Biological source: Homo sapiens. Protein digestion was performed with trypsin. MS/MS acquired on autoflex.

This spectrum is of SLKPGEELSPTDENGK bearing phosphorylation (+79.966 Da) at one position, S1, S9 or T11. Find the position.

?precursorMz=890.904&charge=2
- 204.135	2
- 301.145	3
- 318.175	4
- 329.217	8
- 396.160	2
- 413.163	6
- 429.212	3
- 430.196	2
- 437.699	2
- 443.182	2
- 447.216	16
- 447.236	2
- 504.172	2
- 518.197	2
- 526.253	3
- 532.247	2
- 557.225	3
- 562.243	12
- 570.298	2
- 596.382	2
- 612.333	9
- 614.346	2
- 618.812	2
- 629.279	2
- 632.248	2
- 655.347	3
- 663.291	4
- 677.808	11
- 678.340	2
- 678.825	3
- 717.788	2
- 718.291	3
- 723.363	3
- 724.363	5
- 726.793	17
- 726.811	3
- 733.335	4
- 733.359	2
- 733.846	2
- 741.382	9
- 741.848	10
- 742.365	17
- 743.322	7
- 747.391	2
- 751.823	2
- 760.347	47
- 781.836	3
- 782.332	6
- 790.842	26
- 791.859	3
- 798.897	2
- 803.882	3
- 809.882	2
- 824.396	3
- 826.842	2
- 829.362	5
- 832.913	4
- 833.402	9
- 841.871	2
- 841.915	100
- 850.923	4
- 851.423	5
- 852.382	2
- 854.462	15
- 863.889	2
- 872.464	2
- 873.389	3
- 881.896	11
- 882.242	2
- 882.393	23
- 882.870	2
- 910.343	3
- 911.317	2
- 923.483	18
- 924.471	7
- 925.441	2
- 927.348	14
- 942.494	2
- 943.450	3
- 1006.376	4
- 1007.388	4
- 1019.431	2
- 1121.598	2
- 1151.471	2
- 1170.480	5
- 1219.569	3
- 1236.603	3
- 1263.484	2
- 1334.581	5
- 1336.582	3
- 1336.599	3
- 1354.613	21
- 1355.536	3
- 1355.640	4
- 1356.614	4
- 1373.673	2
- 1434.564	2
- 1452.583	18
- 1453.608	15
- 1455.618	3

The ions y6 at 663.291 and y7 at 760.347 fit S9 and not T11. The ions y13^2+ at 726.793, y14^2+ at 790.842 and y13 at 1452.583 fit S9 and not S1. The peptide is SLKPGEELS(ph)PTDENGK; the site is S9.

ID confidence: confident
Peak assignments: {"y2": 204.135, "y3-NH3": 301.145, "y3": 318.175, "b3": 329.217, "internal-PGEE": 413.163, "y4-H2O": 429.212, "y4-NH3": 430.196, "y4": 447.216, "y5": 562.243, "b6": 612.333, "b12-H3PO4^2+": 618.812, "y12-H3PO4^2+": 629.279, "y6": 663.291, "y13-H3PO4^2+": 677.808, "y13-H2O^2+": 717.788, "y13-NH3^2+": 718.291, "b7-H2O": 723.363, "b7-NH3": 724.363, "y13^2+": 726.793, "b7": 741.382, "y14-H3PO4^2+": 741.848, "y7-NH3": 743.322, "y7": 760.347, "y14-H2O^2+": 781.836, "y14-NH3^2+": 782.332, "y14^2+": 790.842, "y8-H3PO4": 829.362, "prec-H3PO4^2+": 841.915, "b8": 854.462, "prec-H2O^2+": 881.896, "prec-NH3^2+": 882.393, "b9-H3PO4": 923.483, "y8": 927.348, "b11-H3PO4": 1121.598, "y10-H2O": 1151.471, "b11": 1219.569, "b12-H3PO4": 1236.603, "b12": 1334.581, "y13-H3PO4": 1354.613, "y12": 1355.536, "y13-H2O": 1434.564, "y13": 1452.583}